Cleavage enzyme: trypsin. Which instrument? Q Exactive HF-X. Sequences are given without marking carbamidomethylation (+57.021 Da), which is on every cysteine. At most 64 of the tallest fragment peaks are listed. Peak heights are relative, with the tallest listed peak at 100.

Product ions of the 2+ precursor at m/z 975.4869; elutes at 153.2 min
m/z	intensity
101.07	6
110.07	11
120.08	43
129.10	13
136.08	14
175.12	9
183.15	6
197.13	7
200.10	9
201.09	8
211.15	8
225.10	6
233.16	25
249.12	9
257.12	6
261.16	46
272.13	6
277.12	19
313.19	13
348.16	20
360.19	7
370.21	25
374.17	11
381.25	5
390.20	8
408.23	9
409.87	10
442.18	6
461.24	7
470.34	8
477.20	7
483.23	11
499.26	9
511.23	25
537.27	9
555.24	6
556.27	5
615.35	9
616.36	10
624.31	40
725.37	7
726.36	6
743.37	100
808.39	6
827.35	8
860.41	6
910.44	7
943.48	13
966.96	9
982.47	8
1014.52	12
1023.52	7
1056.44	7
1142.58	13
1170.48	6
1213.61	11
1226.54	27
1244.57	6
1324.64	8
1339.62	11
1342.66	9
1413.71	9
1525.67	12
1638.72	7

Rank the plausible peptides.
FLFEAEAGAASIPFEHLT
Match confidence: 0.99

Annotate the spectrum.
y3	370.21
y4	499.26
y6	743.37
y8	943.48
y9	1014.52
y11	1142.58
y12	1213.61
y13	1342.66
y14	1413.71
b2	261.16
b3	408.23
b4	537.27
b7	808.39
y6-H2O	725.37
y13-H2O	1324.64
a2	233.16
precursor-NH3++	966.96
internal IP-CO	183.15
internal AGA	200.10
internal EA	201.09
internal IP	211.15
internal FE-CO	249.12
internal AEA	272.13
internal FE	277.12
internal FEA	348.16
internal PFE	374.17
internal LFE	390.20
internal LFEA	461.24
internal FEAE	477.20
internal PFEH	511.23
internal PFEHL	624.31
imm(H)	110.07
imm(F)	120.08

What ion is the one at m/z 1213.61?
The signal at m/z 1213.61 is annotated y12: the last 12 residues (AGAASIPFEHLT), charge 1+.

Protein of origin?
Mammalian ependymin-related protein 1-like (DPMN_088273, A0A9D4KTU5, Dreissena polymorpha), residues 112 to 129 (not unique: other genes encoding it, 1).

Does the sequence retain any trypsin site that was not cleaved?
Missed sites: 0.

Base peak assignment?
The peak at m/z 743.37 is assigned to y6, which represents the last 6 residues (PFEHLT), charge 1+.